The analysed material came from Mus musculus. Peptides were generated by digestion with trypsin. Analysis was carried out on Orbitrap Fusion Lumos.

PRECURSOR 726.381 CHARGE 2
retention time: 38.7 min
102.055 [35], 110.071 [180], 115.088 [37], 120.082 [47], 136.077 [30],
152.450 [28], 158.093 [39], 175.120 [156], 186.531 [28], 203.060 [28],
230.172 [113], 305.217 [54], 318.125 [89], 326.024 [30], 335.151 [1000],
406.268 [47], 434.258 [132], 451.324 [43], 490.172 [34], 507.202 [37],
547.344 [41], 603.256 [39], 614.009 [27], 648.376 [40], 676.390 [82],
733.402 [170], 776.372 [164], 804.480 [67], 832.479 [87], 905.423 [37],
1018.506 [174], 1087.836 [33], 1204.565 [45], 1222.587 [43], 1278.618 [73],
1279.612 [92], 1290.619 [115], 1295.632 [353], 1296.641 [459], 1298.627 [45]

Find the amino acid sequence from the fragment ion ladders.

Precursor m/z = 726.381, charge = 2+, neutral mass = 1450.747 Da.

Reading from the C-terminal end, the y series starts at water plus a proton (19.018):
y1 175.120: +156.102 = R
y2 335.151: +160.031 = C(+57.02)
y4 507.202: +172.051 = a gap that could be D + G
y 776.372: +269.170 = a gap that could be L/I + R
y 905.423: +129.051 = E
y 1018.506: +113.083 = L/I
Step from the final y ion to the whole peptide (MH+): 433.25 = E with the terminal +304.21

b series, N-terminal end first, starting from the mass of a proton (1.007):
b1 434.258: +433.251 = E with the terminal +304.21
b2 547.344: +113.086 = L/I
b3 676.390: +129.046 = E
b4 733.402: +57.012 = G
b5 832.479: +99.077 = V

Given the precursor mass, the b ion at 832.479 and the y ion at 507.202 break bonds that are 113.08 apart: L/I

These singly charged ions give only part of the sequence: (tmtpro)-ELEGVL[172.051 Da]C(cam)R. L is written for L/I.

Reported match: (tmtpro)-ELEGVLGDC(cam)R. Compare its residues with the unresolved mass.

172.051: GD, 172.048 by calculation
Its calculated mass is 1450.741 Da, and the precursor gives 1450.747.

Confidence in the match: 0.99
Peak identities: 102.055 immonium E, 158.093 y1-NH3, 175.120 y1, 305.217 whole tag, 318.125 y2-NH3, 335.151 y2, 406.268 a1, 434.258 b1, 490.172 y4-NH3, 507.202 y4, 547.344 b2, 603.256 y5-NH3, 676.390 b3, 733.402 b4, 776.372 y7, 804.480 a5, 832.479 b5, 905.423 y8, 1018.506 y9